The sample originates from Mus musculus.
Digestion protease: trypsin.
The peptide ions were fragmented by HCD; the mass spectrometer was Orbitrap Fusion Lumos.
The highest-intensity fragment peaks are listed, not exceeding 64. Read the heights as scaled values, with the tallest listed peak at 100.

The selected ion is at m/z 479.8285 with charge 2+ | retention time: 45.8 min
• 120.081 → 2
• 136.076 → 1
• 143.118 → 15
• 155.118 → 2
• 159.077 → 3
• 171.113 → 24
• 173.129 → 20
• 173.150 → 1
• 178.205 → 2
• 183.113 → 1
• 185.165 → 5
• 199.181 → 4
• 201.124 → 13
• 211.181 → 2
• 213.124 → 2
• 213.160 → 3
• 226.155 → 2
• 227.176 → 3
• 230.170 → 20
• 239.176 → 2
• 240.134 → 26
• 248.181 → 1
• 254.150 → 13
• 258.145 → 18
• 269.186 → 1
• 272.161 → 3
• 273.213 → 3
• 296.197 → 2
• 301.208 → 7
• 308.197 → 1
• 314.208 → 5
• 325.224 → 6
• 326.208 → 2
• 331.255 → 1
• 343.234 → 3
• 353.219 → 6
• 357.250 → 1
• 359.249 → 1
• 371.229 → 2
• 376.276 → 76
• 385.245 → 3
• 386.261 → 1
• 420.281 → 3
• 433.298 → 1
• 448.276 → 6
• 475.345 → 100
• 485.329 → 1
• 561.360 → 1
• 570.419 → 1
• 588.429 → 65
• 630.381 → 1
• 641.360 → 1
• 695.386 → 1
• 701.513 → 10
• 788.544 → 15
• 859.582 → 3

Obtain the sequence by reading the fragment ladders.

The precursor at m/z 479.8285 with charge 2+ has a neutral mass of 957.642 Da.

y-ion ladder, read starting at the C-terminus, from H2O plus a proton (19.018):
y1 376.276: +357.258 = K(+229.16)
y2 475.345: +99.069 = V
y3 588.429: +113.084 = L/I
y4 701.513: +113.084 = L/I
y5 788.544: +87.031 = S
y6 859.582: +71.038 = A
Between the last y ion and the whole peptide (MH+): 99.07 = V

Starting from a proton (1.007), the b series reads from the N-terminus:
b2 171.113: +170.106 = a gap consistent with A + V, or G + L/I
b3 258.145: +87.032 = S
b4 371.229: +113.084 = L/I
(MH+ - H2O) less the final b ion: 569.41 = a gap, not read here

VASLLVK[TMT6plex] matches; calculated mass 957.643 Da. Telling L from I takes more than these masses.

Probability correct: 0.99
Fragment annotation:
475.345	y2
376.276	y1
588.429	y3
240.134	b3-18
171.113	b2
173.129	internal-SL-28
230.170	whole tag
258.145	b3
143.118	a2
788.544	y5
254.150	internal-ASL-18
201.124	internal-SL
701.513	y4
353.219	b4-18
185.165	internal-LV-28
314.208	internal-SLL
199.181	internal-LL-28
272.161	internal-ASL
859.582	y6
213.160	internal-LV
343.234	a4
227.176	internal-LL
159.077	internal-AS
385.245	internal-ASLL
296.197	internal-SLL-18
371.229	b4
359.249	y1-17
570.419	y3-18
386.261	y5-17(2+)
183.113	internal-SL-18